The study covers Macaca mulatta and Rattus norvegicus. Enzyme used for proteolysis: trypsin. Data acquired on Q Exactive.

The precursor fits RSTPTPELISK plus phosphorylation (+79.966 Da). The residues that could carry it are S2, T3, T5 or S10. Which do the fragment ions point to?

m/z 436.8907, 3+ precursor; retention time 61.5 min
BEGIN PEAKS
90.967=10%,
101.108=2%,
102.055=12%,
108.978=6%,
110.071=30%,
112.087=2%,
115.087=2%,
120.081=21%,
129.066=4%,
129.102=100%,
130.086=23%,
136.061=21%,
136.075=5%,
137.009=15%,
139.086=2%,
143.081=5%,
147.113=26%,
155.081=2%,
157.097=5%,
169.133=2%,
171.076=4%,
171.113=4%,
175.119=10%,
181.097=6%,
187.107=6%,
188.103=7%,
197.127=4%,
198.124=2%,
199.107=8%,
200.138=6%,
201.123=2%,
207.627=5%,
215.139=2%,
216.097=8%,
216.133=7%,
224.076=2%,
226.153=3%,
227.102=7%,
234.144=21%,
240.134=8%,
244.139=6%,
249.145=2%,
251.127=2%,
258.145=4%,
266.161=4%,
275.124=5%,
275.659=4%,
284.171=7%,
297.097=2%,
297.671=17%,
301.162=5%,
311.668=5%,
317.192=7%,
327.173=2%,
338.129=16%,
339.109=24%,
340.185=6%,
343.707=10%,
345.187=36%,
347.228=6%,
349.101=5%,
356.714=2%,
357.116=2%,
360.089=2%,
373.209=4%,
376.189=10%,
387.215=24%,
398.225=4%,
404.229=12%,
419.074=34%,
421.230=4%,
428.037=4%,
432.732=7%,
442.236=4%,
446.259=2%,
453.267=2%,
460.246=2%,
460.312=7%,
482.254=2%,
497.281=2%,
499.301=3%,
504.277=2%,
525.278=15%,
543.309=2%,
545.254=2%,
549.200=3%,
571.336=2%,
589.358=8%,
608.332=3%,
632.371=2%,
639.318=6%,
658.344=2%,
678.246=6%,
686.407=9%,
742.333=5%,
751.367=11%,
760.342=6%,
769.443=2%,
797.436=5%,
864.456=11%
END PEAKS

Compatible with b3 at 345.187 and b4 at 442.236: T5. Not compatible: T3. T5, not S2, is consistent with b2 at 244.139, b3 at 345.187 and b4 at 442.236. Take y2 at 234.144, y6++ at 343.707 and y6 at 686.407: this evidence fits T5 and not S10. The site turns out to be T5: RSTPT(ph)PELISK.

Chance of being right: 99%
Peak identities:
K immonium	101.108
E immonium	102.055
R-NH3 immonium	112.087
y1-H2O	129.102
y1-NH3	130.086
y1	147.113
y2-H2O	216.133
y2	234.144
b2	244.139
b6-H3PO4++	311.668
a3	317.192
b3-H2O	327.173
internal PEL	340.185
y6++	343.707
b3	345.187
y3	347.228
b7-H3PO4++	376.189
precursor-H3PO4+++	404.229
b8-H3PO4++	432.732
b4	442.236
internal PELI	453.267
y4	460.312
b5-H3PO4	525.278
y5	589.358
y6	686.407
b7-H3PO4	751.367
y7-H3PO4	769.443
b8-H3PO4	864.456